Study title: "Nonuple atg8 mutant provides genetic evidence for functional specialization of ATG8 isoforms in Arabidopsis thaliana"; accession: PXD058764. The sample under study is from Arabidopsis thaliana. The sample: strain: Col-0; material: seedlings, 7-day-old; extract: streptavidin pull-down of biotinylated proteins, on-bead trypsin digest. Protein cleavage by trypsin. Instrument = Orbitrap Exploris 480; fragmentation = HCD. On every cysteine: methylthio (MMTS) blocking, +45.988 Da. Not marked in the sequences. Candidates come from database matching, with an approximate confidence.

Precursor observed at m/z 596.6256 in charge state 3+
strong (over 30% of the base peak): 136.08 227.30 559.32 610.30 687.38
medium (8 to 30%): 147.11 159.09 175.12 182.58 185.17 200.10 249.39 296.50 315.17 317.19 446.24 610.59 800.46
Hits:
1. VNTYYSEMLQLEAAR: high, 99%
PTMs: none | Molecular formula: C78H122N20O26S | Calculated monoisotopic mass: 1786.8560 Da | Error: -0.6 ppm | Intensity explained: 47% | Precursor neutral mass: 1786.855 Da
Peak annotations: 136.08 is imm. Y, 175.12 is y1, 315.17 is b3, 317.19 is y3, 446.24 is y4, 559.32 is y5, 687.38 is y6, 800.46 is y7